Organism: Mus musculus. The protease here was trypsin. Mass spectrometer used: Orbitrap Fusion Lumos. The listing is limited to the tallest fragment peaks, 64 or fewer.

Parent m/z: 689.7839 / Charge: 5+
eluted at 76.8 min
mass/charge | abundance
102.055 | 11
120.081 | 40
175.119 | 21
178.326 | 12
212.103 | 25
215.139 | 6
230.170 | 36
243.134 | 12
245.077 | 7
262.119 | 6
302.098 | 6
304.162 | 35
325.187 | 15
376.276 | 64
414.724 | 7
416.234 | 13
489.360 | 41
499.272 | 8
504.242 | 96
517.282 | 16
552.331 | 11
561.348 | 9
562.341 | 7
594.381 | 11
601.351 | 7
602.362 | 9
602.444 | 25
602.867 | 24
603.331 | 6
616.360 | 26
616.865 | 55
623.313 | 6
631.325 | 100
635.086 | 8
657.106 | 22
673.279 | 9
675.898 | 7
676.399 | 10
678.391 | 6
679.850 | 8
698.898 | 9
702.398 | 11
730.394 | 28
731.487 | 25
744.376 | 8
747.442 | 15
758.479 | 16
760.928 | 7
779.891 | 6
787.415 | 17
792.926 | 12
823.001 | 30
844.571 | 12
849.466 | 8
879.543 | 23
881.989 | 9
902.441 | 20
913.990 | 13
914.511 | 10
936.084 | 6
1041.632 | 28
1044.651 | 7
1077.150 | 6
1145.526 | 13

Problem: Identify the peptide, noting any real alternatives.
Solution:
#1 [TMT6plex]-DATNVGDEGGFAPNILENK[TMT6plex]EALELLK[TMT6plex]	0.99

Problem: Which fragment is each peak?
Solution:
ion	m/z
b4	631.325
y1	376.276
y2	489.360
Imm-F	120.081
intact tag	230.170
y10 2+	823.001
y14 2+	1041.632
b5	730.394
y4	731.487
int(PN)	212.103
y3	602.444
y11 2+	879.543
b7	902.441
b6	787.415
b3	517.282
y9 2+	758.479
int(PNI)	325.187
b10	1145.526
b2	416.234
y5	844.571
int(LE)	243.134
Imm-E	102.055
a5	702.398
b3-H2O	499.272
y7	1044.651
int(DE)	245.077
int(ENK[TMT6plex])	601.351
int(GGF)	262.119
a4	603.331
y12 2+	936.084
int(LE-CO)	215.139
int(GDE)	302.098
y15 2+	1077.150

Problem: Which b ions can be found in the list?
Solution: b2, b3, b4, b5, b6, b7 and b10.

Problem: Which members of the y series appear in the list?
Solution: y1, y2, y3, y4, y5, y7, y9, y10, y11, y12, y14 and y15.

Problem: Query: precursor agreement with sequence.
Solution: With a calculated m/z of 689.7824, the error comes to +2.2 ppm.

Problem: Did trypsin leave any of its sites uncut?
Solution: 1, C-terminal to K19.